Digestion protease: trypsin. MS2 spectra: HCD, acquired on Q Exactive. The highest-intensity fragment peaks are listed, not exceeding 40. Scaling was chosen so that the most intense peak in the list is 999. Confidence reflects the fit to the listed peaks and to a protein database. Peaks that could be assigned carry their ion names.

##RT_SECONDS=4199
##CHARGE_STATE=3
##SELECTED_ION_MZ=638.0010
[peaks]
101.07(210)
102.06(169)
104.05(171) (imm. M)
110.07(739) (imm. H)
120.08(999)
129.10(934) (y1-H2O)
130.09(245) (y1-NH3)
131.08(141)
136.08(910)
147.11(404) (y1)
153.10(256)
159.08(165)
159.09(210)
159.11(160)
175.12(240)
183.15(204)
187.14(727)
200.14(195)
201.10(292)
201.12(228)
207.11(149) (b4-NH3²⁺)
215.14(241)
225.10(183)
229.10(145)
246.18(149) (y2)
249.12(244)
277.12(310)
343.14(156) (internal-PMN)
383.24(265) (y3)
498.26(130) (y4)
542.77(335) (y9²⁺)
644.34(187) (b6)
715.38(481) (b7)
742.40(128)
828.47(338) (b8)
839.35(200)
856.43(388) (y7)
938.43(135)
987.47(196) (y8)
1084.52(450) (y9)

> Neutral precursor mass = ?
With 1.00728 as the proton mass, (m/z − 1.00728) × 3 = 1910.981 Da.

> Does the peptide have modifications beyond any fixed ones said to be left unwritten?
Yes. On the peptide: deamidation on N6.

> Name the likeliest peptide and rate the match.
1) KVAMVN(deam)AIPMNMLDHVK - 0.95

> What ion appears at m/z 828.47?
The m/z 828.47 peak is b8, meaning the first 8 residues (KVAMVNAI), charge 1+.